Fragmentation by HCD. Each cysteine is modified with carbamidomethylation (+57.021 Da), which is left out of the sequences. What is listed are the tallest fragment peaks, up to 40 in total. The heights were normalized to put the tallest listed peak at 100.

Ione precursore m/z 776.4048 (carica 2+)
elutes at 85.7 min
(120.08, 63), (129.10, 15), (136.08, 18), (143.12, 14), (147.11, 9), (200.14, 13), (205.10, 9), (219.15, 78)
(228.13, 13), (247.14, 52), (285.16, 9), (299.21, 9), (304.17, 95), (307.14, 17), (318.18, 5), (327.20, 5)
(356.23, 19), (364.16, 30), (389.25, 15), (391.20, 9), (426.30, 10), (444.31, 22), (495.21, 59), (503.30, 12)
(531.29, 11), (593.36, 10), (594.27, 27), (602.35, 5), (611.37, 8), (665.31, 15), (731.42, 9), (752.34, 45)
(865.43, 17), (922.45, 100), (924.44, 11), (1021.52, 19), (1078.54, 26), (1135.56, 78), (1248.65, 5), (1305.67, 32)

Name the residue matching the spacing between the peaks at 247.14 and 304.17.
Subtraction gives 57.03, which matches the residue mass of glycine (G) (57.02).

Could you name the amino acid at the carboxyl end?
Lysine, i.e. K.

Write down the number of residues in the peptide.
Residues: 16.

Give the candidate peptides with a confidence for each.
VFGLGGVGLSAVMGCK
Confidence: 0.99

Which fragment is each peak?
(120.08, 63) [imm(F)], (129.10, 15) [y1-18], (136.08, 18) [none], (143.12, 14) [none], (147.11, 9) [y1], (200.14, 13) [none], (205.10, 9) [FG internal], (219.15, 78) [a2]
(228.13, 13) [GLG internal], (247.14, 52) [b2], (285.16, 9) [GLGG internal], (299.21, 9) [none], (304.17, 95) [b3], (307.14, 17) [y2], (318.18, 5) [FGL internal], (327.20, 5) [LGGV internal]
(356.23, 19) [none], (364.16, 30) [y3], (389.25, 15) [none], (391.20, 9) [none], (426.30, 10) [none], (444.31, 22) [none], (495.21, 59) [y4], (503.30, 12) [a6]
(531.29, 11) [b6], (593.36, 10) [none], (594.27, 27) [y5], (602.35, 5) [none], (611.37, 8) [none], (665.31, 15) [y6], (731.42, 9) [none], (752.34, 45) [y7]
(865.43, 17) [y8], (922.45, 100) [y9], (924.44, 11) [none], (1021.52, 19) [y10], (1078.54, 26) [y11], (1135.56, 78) [y12], (1248.65, 5) [y13], (1305.67, 32) [y14]

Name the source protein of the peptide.
All-trans-retinol dehydrogenase [NAD(+)] ADH4 (ADH4, P08319), residues 203 to 218 (not unique: other genes encoding it, 1).

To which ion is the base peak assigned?
That's y9 at m/z 922.45, in other words the last 9 residues (GLSAVMGCK), charge 1+.